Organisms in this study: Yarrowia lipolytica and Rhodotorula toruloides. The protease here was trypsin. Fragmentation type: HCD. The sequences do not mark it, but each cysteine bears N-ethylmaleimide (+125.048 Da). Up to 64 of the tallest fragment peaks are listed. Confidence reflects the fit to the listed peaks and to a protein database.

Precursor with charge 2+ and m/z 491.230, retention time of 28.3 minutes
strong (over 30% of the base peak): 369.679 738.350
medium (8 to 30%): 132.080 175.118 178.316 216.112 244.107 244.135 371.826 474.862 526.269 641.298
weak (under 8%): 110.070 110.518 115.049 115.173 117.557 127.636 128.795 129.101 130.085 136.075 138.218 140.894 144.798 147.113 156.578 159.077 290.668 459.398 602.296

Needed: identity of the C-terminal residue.
Arginine (R)

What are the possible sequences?
1) GWPDDVHR, probability 95%

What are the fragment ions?
y6²⁺ 369.68 | y6 738.35 | b2 244.11 | a2 216.11 | y5 641.30 | y1 175.12 | y4 526.27 | imm H 110.07

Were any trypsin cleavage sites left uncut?
Zero missed sites.

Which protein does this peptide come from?
RHTO0S11e06304g1_1 (RHTO0S_11e06304g, A0A061B7N3, Rhodotorula toruloides), residues 1571 to 1578; number of other genes with the same peptide: 3.

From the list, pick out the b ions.
b2.